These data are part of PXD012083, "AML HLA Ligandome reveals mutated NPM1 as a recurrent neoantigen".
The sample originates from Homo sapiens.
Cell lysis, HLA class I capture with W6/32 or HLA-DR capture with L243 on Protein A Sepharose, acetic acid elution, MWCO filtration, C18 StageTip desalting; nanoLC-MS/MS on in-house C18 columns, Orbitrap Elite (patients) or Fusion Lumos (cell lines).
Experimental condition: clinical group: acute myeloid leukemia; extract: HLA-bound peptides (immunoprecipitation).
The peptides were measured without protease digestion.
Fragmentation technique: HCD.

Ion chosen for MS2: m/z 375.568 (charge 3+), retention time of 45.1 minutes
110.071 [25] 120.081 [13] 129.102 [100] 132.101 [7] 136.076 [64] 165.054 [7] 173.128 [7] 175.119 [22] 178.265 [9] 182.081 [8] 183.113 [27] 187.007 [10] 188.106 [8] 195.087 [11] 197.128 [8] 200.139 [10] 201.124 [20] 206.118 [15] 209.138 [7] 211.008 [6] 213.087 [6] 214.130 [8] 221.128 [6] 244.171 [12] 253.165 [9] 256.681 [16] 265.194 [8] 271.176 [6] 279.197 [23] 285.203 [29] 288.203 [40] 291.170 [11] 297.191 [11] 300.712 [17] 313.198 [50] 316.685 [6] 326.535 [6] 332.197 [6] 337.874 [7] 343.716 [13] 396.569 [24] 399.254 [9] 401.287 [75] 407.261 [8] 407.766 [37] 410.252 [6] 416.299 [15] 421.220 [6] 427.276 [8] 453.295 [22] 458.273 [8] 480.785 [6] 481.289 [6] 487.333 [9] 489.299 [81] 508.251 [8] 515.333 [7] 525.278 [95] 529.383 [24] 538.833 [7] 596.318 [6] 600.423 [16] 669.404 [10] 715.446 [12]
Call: RGVPDAKIRI - 0.99
Explained intensity: 36%
Cleavages seen: 8 of 9
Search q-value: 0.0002
Ions assigned:
- b5, 525.278
- y3, 401.287
- b3, 313.198
- y2, 288.203
- a3, 285.203
- y4, 529.383
- y5 2+, 300.712
- y4-NH3 2+, 256.681
- y5, 600.423
- y6, 715.446
- y4 2+, 265.194
- b5-NH3, 508.251
- b2, 214.130
- y1, 132.101
- b6, 596.318
- y2-NH3, 271.176
- b4, 410.252